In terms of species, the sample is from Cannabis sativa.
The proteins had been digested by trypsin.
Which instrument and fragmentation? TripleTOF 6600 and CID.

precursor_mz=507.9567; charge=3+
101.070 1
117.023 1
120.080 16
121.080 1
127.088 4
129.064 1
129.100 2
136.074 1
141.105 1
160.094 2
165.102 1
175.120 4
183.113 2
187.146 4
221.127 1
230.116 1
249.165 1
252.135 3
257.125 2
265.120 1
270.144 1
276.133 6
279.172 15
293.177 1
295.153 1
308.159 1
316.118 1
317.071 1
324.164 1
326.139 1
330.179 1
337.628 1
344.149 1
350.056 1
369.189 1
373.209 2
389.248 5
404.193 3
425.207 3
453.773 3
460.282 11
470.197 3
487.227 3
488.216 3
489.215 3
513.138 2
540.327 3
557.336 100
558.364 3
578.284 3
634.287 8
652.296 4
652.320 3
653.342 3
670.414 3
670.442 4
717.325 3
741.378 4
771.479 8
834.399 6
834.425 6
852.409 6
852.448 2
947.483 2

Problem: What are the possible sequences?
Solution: FQQTFVTIPATLR
Chance of being right: 0.99

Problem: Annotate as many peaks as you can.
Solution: imm. Q 101.070, imm. F 120.080, y1 175.120, internal QQ 257.125, internal PAT 270.144, b2 276.133, y5 2+ 279.172, y3 389.248, b3 404.193, y4 460.282, b4-H2O 487.227, b4-NH3 488.216, y5 557.336, b5-H2O 634.287, b5 652.320, y6 670.414, y7 771.479, b7-H2O 834.425, b7 852.409, b8-H2O 947.483

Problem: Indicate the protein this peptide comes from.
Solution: peroxidase (F8388_017260, A0A7J6FWI6), residues 51 to 63 (other genes whose proteins hold it: 1).